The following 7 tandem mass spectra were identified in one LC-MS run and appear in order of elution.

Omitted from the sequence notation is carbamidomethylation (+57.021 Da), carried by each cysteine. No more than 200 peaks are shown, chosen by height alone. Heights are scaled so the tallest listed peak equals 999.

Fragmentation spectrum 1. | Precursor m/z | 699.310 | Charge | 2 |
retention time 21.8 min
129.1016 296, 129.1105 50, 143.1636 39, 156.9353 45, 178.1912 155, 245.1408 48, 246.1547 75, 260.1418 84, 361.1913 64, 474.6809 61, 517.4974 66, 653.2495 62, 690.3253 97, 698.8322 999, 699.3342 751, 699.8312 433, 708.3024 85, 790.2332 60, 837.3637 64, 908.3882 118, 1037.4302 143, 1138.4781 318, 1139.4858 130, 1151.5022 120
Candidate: MKTEAESNSNMR (probable, 90%)
Modified residues: none
Calculated monoisotopic mass: 1396.6075 Da
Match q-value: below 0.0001
Ions assigned: b2+ (260.1418) | b3+ (361.1913) | b6+ (690.3253) | y6+ (708.3024) | y7+ (837.3637) | y8+ (908.3882) | y9+ (1037.4302) | y10+ (1138.4781) | y10+ 13C (1139.4858)

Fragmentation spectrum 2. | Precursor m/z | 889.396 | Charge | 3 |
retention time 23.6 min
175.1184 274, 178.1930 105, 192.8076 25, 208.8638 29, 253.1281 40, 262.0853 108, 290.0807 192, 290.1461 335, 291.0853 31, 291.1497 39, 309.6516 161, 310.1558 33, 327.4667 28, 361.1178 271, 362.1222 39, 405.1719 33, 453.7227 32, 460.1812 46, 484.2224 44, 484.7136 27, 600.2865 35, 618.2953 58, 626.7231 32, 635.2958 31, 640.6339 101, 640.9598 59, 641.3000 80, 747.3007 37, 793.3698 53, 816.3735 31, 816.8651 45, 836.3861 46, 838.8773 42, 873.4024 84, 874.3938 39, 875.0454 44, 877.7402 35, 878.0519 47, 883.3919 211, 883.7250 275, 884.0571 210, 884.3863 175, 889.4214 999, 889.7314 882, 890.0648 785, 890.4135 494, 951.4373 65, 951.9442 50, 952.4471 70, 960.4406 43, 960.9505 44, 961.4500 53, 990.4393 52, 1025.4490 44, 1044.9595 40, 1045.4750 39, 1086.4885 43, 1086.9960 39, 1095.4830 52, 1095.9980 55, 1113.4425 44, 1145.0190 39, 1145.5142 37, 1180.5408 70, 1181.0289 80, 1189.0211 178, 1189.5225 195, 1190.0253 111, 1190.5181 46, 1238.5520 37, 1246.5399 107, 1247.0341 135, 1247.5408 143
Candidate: CEAVTADSRPHSPQYPHDGRDDR (probable, 90%)
Modified residues: only the fixed ones
Calculated monoisotopic mass: 2665.1688 Da
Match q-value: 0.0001
Ions assigned: y1+ (175.1184) | a2+ (262.0853) | b2+ (290.0807) | y2+ (290.1461) | b2+ 13C (291.0853) | y2+ 13C (291.1497) | y5++ (309.6516) | y5++ 13C (310.1558) | b3+ (361.1178) | b3+ 13C (362.1222) | y3+ (405.1719) | b4+ (460.1812) | y8++ (484.2224) | y5-H2O+ (600.2865) | y5+ (618.2953) | b7+ (747.3007) | y14++ (838.8773) | prec-H2O+++ (883.3919) | prec-H2O+++ 13C (883.7250) | prec-H2O+++ 13C2 (884.0571) | prec-H2O+++ 13C3 (884.3863) | y16-H2O++ (951.4373) | y16-H2O++ 13C (951.9442) | y16-H2O++ 13C2 (952.4471) | y16++ (960.4406) | y16++ 13C (960.9505) | y16++ 13C2 (961.4500) | b9+ (990.4393) | b19-NH3++ (1044.9595) | y19-NH3++ (1095.4830) | y20-NH3++ (1145.0190) | y20-NH3++ 13C (1145.5142) | y21-NH3++ (1180.5408) | b21++ (1189.0211) | b21++ 13C (1189.5225) | b21++ 13C2 (1190.0253) | b21++ 13C3 (1190.5181) | b22++ (1246.5399) | b22++ 13C (1247.0341) | b22++ 13C2 (1247.5408)

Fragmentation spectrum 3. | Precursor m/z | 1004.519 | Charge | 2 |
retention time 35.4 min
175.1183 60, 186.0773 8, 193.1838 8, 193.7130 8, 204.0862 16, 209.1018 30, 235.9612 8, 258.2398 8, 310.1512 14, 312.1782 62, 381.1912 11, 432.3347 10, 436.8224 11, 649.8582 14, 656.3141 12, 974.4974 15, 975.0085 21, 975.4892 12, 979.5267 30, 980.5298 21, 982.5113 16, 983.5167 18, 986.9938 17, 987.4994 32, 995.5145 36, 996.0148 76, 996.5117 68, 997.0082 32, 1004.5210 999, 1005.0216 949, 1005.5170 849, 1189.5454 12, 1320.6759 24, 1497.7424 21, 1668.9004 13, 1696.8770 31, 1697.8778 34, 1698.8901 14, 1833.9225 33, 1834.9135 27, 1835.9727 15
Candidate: AHTALSEYRPILSQEHR (secure, 99%)
Modified residues: none
Calculated monoisotopic mass: 2007.0286 Da
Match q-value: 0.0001
Ions assigned: y1+ (175.1183) | b2+ (209.1018) | b3+ (310.1512) | y2+ (312.1782) | b4+ (381.1912) | y10++ (649.8582) | y5+ (656.3141) | y8+ (979.5267) | y8+ 13C (980.5298) | prec-H2O++ (995.5145) | prec-NH3++ (996.0148) | prec-NH3++ 13C (996.5117) | prec-NH3++ 13C2 (997.0082) | prec++ (1004.5210) | prec++ 13C (1005.0216) | prec++ 13C2 (1005.5170) | y12-NH3+ (1497.7424) | b15+ (1696.8770) | b15+ 13C (1697.8778) | b15+ 13C2 (1698.8901) | b16+ (1833.9225) | b16+ 13C (1834.9135)

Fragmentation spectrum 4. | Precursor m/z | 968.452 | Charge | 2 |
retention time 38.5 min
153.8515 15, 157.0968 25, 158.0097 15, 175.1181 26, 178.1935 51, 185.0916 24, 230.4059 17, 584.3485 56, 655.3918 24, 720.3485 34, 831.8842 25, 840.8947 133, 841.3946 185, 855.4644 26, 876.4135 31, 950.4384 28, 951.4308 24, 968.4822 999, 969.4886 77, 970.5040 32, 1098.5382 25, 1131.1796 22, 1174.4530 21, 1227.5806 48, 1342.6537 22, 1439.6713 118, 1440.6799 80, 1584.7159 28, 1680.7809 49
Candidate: SPAPGSPDEEGGAEAPAAGIR (probable, 90%)
Modified residues: none
Calculated monoisotopic mass: 1934.8970 Da
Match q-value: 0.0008
Ions assigned: a2+ (157.0968) | y1+ (175.1181) | b2+ (185.0916) | y6+ (584.3485) | y7+ (655.3918) | y15++ (720.3485) | y18-H2O++ (831.8842) | y18++ (840.8947) | y18++ 13C (841.3946) | y9+ (855.4644) | y19++ (876.4135) | y12+ (1098.5382) | y13+ (1227.5806) | y15+ (1439.6713) | y15+ 13C (1440.6799) | y18+ (1680.7809)

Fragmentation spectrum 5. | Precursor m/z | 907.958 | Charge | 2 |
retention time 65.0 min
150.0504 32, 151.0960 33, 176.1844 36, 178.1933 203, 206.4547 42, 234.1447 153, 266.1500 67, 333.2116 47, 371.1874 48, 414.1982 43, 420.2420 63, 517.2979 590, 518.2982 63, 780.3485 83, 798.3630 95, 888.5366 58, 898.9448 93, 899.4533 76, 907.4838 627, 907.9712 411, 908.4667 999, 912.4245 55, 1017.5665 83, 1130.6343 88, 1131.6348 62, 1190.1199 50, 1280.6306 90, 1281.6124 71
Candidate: [-17.0265]-QQDSDKLNSLSVPSVSK (probable, 90%)
Modified residues: cyclisation to pyroglutamate on the N-terminus
Calculated monoisotopic mass: 1813.9058 Da
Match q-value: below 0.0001
Ions assigned: y2+ (234.1447) | y3+ (333.2116) | y4+ (420.2420) | y5+ (517.2979) | y5+ 13C (518.2982) | b7-H2O+ (780.3485) | b7+ (798.3630) | prec-H2O++ (898.9448) | prec-H2O++ 13C (899.4533) | y10+ (1017.5665) | y11+ (1130.6343) | y11+ 13C (1131.6348) | b12-H2O+ (1280.6306) | b12-NH3+ (1281.6124)

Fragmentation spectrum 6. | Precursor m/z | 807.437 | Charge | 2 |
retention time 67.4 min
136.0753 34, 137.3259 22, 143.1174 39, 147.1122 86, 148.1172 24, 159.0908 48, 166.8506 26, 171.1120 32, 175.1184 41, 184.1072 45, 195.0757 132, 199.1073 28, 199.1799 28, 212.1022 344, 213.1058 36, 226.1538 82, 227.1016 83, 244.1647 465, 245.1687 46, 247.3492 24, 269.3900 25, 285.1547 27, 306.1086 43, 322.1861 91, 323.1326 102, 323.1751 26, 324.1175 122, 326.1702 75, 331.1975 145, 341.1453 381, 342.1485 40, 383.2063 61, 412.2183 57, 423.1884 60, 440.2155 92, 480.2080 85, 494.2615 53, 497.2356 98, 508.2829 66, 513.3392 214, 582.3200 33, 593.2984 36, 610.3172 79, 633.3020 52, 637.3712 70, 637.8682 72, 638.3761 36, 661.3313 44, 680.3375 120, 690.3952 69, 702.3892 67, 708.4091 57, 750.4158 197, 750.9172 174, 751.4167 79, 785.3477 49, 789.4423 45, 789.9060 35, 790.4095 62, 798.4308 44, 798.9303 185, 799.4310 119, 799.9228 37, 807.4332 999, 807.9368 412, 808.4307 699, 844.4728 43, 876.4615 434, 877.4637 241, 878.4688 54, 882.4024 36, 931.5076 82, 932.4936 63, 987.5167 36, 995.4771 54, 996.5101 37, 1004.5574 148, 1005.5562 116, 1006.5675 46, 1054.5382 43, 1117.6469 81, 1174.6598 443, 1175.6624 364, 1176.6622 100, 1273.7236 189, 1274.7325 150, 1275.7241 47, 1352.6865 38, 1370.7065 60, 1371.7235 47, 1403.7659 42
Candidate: NPEVGLKPVWYSPK (secure, 99%)
Modified residues: none
Calculated monoisotopic mass: 1612.8613 Da
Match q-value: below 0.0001
Ions assigned: immonium Y (136.0753) | GL-CO internal (143.1174) | y1+ (147.1122) | y1+ 13C (148.1172) | immonium W (159.0908) | GL internal (171.1120) | a2+ (184.1072) | b2-NH3+ (195.0757) | PE-CO internal (199.1073) | b2+ (212.1022) | b2+ 13C (213.1058) | y2-H2O+ (226.1538) | PE internal (227.1016) | y2+ (244.1647) | y2+ 13C (245.1687) | b3-H2O+ (323.1326) | b3-NH3+ (324.1175) | PEV internal (326.1702) | y3+ (331.1975) | b3+ (341.1453) | b3+ 13C (342.1485) | PVW internal (383.2063) | a4+ (412.2183) | b4-NH3+ (423.1884) | b4+ (440.2155) | b5-NH3+ (480.2080) | y4+ (494.2615) | b5+ (497.2356) | a6+ (582.3200) | b6-NH3+ (593.2984) | b6+ (610.3172) | PVWYS internal (633.3020) | y11++ (637.3712) | y11++ 13C (637.8682) | y5+ (680.3375) | y13++ (750.4158) | y13++ 13C (750.9172) | y13++ 13C2 (751.4167) | prec-H2O++ (798.4308) | prec-NH3++ (798.9303) | prec-NH3++ 13C (799.4310) | prec++ (807.4332) | prec++ 13C (807.9368) | y7+ (876.4615) | y7+ 13C (877.4637) | y7+ 13C2 (878.4688) | y8-NH3+ (987.5167) | y8+ (1004.5574) | y8+ 13C (1005.5562) | y8+ 13C2 (1006.5675) | y9+ (1117.6469) | y10+ (1174.6598) | y10+ 13C (1175.6624) | y10+ 13C2 (1176.6622) | y11+ (1273.7236) | y11+ 13C (1274.7325) | b12-H2O+ (1352.6865) | b12+ (1370.7065)

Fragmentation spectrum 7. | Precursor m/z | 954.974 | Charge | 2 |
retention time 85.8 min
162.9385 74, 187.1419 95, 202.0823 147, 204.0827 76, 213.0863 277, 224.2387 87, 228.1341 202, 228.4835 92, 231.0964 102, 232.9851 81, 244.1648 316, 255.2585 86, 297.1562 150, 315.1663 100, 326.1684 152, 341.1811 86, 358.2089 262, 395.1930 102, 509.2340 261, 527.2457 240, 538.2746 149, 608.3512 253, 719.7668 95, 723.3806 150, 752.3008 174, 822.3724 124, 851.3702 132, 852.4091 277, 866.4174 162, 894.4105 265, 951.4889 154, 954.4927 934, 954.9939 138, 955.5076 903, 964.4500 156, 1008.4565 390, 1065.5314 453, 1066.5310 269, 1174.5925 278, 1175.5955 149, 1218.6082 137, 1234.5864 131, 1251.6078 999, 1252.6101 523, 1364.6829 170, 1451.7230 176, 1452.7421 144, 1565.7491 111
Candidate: ETLNSIWNVEDHINPK (secure, 99%)
Modified residues: none
Calculated monoisotopic mass: 1907.9377 Da
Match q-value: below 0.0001
Ions assigned: NS internal (202.0823) | b2-H2O+ (213.0863) | LN internal (228.1341) | b2+ (231.0964) | y2+ (244.1648) | LNS-H2O internal (297.1562) | LNS internal (315.1663) | b3-H2O+ (326.1684) | y3-NH3+ (341.1811) | y3+ (358.2089) | b5-H2O+ (527.2457) | y5+ (608.3512) | y6+ (723.3806) | y7+ (852.4091) | y8+ (951.4889) | y9+ (1065.5314) | y9+ 13C (1066.5310) | y10-NH3+ (1234.5864) | y10+ (1251.6078) | y10+ 13C (1252.6101) | y11+ (1364.6829) | y12+ (1451.7230) | y13+ (1565.7491)

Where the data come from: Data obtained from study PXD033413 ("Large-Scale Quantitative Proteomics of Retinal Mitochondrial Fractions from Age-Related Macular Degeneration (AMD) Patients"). organism=Homo sapiens. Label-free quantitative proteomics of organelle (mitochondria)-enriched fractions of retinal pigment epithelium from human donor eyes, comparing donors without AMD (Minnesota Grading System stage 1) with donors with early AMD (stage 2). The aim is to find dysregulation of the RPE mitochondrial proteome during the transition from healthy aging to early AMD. Sample details: material: retinal pigment epithelium, organelle-enriched fraction; clinical group: no AMD (Minnesota Grading System stage 1). The sample was digested using trypsin. The instrument in this experiment was Orbitrap Fusion Lumos.